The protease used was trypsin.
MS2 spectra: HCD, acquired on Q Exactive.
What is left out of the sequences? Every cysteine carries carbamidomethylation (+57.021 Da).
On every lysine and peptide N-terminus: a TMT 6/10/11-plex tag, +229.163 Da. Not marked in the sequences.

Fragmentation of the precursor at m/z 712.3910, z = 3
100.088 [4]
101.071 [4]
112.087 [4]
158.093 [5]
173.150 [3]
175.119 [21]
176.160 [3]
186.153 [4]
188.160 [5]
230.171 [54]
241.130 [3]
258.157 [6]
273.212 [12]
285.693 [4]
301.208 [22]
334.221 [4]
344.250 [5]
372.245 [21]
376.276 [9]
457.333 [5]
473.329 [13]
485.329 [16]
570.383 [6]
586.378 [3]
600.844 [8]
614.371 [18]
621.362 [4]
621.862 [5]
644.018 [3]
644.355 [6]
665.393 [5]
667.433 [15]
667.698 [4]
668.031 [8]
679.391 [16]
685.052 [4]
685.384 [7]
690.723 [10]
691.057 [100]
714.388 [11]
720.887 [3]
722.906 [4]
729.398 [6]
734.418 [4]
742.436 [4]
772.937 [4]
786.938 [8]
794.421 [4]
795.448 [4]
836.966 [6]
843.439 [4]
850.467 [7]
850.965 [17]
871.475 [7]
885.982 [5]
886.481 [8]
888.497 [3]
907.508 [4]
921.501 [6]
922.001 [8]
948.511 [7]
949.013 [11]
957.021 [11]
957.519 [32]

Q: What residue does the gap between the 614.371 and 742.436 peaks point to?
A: The gap amounts to 128.065; the matching residue is glutamine (Q) at residue mass 128.059.

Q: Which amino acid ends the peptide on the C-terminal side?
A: Arginine, written R.

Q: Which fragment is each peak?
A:
175.119: y(1) +R
301.208: b(1) +A
372.245: b(2) +A
485.329: b(3) +L
614.371: b(4) +E
742.436: b(5) +Q
871.475: b(6) +E
679.391: b(8)^2+ +KE
722.906: b(9)^2+ +S
786.938: b(10)^2+ +Q
850.965: b(11)^2+ +Q
907.508: b(12)^2+ +L
158.093: y(1)-17
258.157: y(2)-64
843.439: y(7)-64
714.388: b(9)-17^2+
273.212: a(1)
344.250: a(2)
457.333: a(3)
586.378: a(4)
691.057: precursor-64^3+
101.071: imm Q
112.087: imm R-17
230.171: whole tag

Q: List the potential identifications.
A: AALEQEKESQQLM[+15.9949]R
Probability: 99%
Also possible: none

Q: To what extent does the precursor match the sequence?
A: m/z calculated: 712.3892. Resulting error: +2.5 ppm.

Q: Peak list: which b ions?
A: b1, b2, b3, b4, b5, b6, b8, b9, b10, b11 and b12.

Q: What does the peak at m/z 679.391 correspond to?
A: m/z 679.391 is due to b(8)^2+, that is, the first 8 residues (AALEQEKE), charge 2+.